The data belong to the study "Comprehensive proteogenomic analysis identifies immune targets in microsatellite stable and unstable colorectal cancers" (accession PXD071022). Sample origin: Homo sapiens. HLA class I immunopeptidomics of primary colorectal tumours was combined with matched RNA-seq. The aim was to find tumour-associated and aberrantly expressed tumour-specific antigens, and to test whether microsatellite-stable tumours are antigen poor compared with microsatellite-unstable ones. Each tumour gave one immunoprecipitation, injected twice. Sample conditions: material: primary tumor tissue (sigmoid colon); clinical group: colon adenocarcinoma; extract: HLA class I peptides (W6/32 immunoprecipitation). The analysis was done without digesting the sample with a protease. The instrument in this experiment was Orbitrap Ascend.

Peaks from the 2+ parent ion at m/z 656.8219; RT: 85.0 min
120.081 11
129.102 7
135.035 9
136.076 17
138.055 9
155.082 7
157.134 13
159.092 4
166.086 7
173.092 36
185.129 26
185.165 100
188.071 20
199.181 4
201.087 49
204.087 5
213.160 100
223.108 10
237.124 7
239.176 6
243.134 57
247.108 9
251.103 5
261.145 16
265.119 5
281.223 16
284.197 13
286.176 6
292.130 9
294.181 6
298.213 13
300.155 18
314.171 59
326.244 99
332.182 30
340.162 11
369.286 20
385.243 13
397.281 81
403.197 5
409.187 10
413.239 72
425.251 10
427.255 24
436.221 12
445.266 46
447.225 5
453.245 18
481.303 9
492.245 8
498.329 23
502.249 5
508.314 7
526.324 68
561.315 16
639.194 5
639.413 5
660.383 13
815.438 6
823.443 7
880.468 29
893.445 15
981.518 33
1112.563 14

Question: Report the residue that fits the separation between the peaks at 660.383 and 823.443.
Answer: A gap of 163.060 fits tyrosine (Y), residue mass 163.063.

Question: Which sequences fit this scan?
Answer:
1) AEMTGYVVTRW - 99%

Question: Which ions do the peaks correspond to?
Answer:
136.076  immonium Y
159.092  immonium W
173.092  a2
201.087  b2
561.315  y4
660.383  y5
823.443  y6
880.468  y7
981.518  y8
1112.563  y9

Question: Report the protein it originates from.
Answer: Mitogen-activated protein kinase 13 (MAPK13, O15264), residues 177 to 187.